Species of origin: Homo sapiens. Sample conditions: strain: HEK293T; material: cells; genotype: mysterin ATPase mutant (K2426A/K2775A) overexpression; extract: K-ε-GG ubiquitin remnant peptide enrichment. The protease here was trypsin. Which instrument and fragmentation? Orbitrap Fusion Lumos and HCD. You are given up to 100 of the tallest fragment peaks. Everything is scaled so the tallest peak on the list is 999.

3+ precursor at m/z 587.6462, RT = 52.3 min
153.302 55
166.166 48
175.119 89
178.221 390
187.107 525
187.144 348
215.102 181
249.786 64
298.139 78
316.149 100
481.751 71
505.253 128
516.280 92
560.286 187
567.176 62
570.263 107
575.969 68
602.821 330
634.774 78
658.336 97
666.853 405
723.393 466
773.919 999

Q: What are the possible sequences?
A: DVTLQK(+114.04)QC(+57.02)VPFRR (prob. 0.99)

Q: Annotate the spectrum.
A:
773.919	y(11)++
187.107	a(2)
723.393	y(10)++
666.853	y(9)++
602.821	y(8)++
215.102	b(2)
316.149	b(3)
658.336	y(9)-NH3++
516.280	y(11)+++
175.119	y(1)
298.139	b(3)-H2O
481.751	y(7)++